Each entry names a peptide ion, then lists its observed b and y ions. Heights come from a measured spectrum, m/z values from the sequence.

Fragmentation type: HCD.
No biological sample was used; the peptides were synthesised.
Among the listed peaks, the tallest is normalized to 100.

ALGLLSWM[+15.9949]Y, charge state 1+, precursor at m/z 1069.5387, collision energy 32
182.081	3	y1+
185.128	12	b2+
242.150	45	b3+
329.117	100	y2+
355.234	50	b4+
468.318	12	b5+
515.196	38	y3+
555.350	8	b6+
602.228	11	y4+
715.312	10	y5+
741.429	3	b7+
888.465	3	b8+

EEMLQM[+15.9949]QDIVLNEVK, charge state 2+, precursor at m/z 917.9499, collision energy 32
147.113	20	y1+
246.181	31	y2+
259.092	100	b2+
375.224	14	y3+
390.133	56	b3+
489.267	55	y4+
503.217	9	b4+
602.351	75	y5+
602.816	3	y10++
631.276	6	b5+
666.845	6	y11++
701.419	53	y6+
723.387	4	y12++
778.311	4	b6+
788.907	1	y13++
814.503	21	y7+
929.530	30	y8+
1021.396	3	b8+
1057.589	28	y9+
1134.481	3	b9+
1204.624	36	y10+
1332.683	15	y11+
1445.767	6	y12+
1576.807	1	y13+

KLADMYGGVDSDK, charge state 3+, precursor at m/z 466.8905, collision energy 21
147.113	4	y1+
262.140	1	y2+
282.137	10	y5++
310.648	4	y6++
339.159	18	y7++
349.172	7	y3+
361.681	5	b6++
390.191	9	b7++
418.702	2	b8++
420.690	10	y8++
428.250	15	b4+
464.199	48	y4+
559.291	89	b5+
563.267	12	y5+
620.289	28	y6+
677.310	100	y7+
722.354	17	b6+
779.376	7	b7+
836.397	19	b8+
840.373	10	y8+

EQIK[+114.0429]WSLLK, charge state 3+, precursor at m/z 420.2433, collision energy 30
147.113	62	y1+
187.144	1	y3++
230.660	3	y4++
258.108	26	b2+
260.197	55	y2+
323.700	2	y5++
371.193	4	b3+
373.281	27	y3+
444.769	21	y6++
460.313	100	y4+
501.311	11	y7++
646.392	98	y5+
888.530	5	y6+

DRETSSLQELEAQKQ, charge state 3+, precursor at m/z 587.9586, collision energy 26
147.076	100	y1+
275.171	17	y2+
395.190	6	b7++
403.230	6	y3+
459.220	6	b8++
474.267	17	y4+
487.251	4	y8++
523.741	15	b9++
543.793	2	y9++
580.283	7	b10++
589.258	3	b5+
603.310	23	y5+
644.804	3	b11++
676.290	25	b6+
681.349	22	y12++
716.394	12	y6+
789.374	30	b7+
808.400	5	b14++
845.436	16	y7+
917.432	12	b8+
973.495	5	y8+
1046.475	14	b9+
1159.559	3	b10+

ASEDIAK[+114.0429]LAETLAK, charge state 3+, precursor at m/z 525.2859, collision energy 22
147.113	5	y1+
159.076	30	b2+
218.150	7	y2+
281.166	1	y5++
288.119	3	b3+
316.684	7	y6++
331.234	4	y3+
373.226	11	y7++
403.146	13	b4+
415.206	15	b7++
432.282	13	y4+
471.748	13	b8++
494.295	36	y8++
507.267	7	b9++
516.230	24	b5+
529.814	37	y9++
561.324	54	y5+
571.788	3	b10++
586.356	15	y10++
587.267	22	b6+
622.312	2	b11++
632.361	97	y6+
643.869	35	y11++
678.854	2	b12++
708.391	100	y12++
714.372	2	b13++
745.445	53	y7+
751.907	71	y13++
829.405	28	b7+
942.489	7	b8+
987.583	3	y8+
1013.526	1	b9+
1058.620	3	y9+